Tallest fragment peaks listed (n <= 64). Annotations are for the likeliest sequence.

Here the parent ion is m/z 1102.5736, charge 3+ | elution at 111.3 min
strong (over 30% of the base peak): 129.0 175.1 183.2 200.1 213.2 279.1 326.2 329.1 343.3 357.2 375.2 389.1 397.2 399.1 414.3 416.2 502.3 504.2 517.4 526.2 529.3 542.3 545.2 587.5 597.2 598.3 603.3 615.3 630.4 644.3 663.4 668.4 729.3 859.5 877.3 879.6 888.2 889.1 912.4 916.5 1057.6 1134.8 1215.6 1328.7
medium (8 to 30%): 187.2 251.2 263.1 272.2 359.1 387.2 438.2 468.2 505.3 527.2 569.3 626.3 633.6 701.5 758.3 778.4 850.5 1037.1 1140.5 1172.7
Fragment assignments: no assignments
Top hit: unassigned
Observed mass: 3304.699 Da

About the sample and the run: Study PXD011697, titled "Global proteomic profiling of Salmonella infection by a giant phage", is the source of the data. Derived from Salmonella phage SPN3US. Recorded for this sample: material: cells; medium: M9CA medium with glucose. Enzyme: trypsin. The experiment used Orbitrap Fusion Lumos as its mass spectrometer. Fragment m/z values are accurate only to about 0.5.